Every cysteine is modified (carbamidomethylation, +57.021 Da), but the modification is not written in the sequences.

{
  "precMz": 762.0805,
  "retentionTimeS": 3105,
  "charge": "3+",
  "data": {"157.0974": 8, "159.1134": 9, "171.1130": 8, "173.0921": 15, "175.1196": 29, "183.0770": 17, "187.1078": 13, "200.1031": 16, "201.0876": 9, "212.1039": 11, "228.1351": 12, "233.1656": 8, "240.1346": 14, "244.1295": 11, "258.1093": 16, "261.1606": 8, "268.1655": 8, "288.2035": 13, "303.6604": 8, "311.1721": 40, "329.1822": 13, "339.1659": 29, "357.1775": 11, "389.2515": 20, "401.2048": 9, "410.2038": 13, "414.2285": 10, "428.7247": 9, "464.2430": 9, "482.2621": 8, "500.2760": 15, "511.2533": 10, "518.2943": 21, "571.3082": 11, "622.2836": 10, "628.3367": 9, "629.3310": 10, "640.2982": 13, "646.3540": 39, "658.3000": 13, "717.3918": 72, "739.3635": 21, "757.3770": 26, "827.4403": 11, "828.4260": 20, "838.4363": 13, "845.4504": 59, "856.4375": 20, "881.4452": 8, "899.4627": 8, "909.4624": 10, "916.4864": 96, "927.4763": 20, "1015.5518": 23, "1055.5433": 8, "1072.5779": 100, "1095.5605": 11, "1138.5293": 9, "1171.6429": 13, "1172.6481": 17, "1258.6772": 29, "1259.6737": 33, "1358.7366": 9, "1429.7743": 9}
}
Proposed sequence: EAGAVTEVVAVSVGVAQAQETLR (strong, 85%) / EAGVATEVVAVSVGVAQAQETLR (very weak, 10%)
Two adjacent residues could be the other way round.
Elemental formula: C97H166N28O35; Calculated monoisotopic mass: 2283.2070 Da; Matched intensity: 80%; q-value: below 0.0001; Source protein: Electron transfer flavoprotein subunit beta (WS90_16645, A0A124SNM2); Precursor neutral mass: 2283.220 Da; Residues whose order the peaks leave open: E1-A2, A4-E7
Assigned peaks, taking the likeliest candidate: 175.12 is y1 | 288.20 is y2 | 389.25 is y3 | 518.29 is y4 | 646.35 is y5 | 717.39 is y6 | 845.45 is y7 | 916.49 is y8 | 1015.55 is y9 | 1072.58 is y10 | 1171.64 is y11 | 1258.68 is y12 | 201.09 is b2 | 258.11 is b3 | 658.30 is b7 | 757.38 is b8 | 856.44 is b9 | 927.48 is b10 | 628.34 is y5-H2O | 629.33 is y5-NH3 | 827.44 is y7-H2O | 828.43 is y7-NH3 | 899.46 is y8-NH3 | 1055.54 is y10-NH3 | 183.08 is b2-H2O | 410.20 is b5-H2O | 511.25 is b6-H2O | 640.30 is b7-H2O | 739.36 is b8-H2O | 838.44 is b9-H2O | 909.46 is b10-H2O | 1095.56 is b12-H2O | 173.09 is a2 | 157.10 is VG internal | 159.11 is VS-CO internal | 171.11 is AV internal | 187.11 is VS internal | 200.10 is AQ internal | 228.14 is GAV internal | 244.13 is SVG internal | 329.18 is GAVT internal | 401.20 is AVTE internal | 1172.65 is y11 13C | 1259.67 is y12 13C

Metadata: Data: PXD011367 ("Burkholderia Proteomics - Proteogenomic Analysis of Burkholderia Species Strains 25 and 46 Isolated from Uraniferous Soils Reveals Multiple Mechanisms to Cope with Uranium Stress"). Source species: Burkholderia sp. H5.7(2011). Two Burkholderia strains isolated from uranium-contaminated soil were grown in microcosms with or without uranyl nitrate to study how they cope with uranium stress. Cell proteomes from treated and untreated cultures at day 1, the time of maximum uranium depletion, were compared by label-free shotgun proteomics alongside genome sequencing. The sample: strain: SRS-46; genome: SAMN08567954; material: cells; treatment: untreated (no uranium); dose: 0 µM uranium; time: 1 day; medium: 4 M medium with 0.04% yeast extract. Digestion enzyme: trypsin. Mass spectrometer: Q Exactive.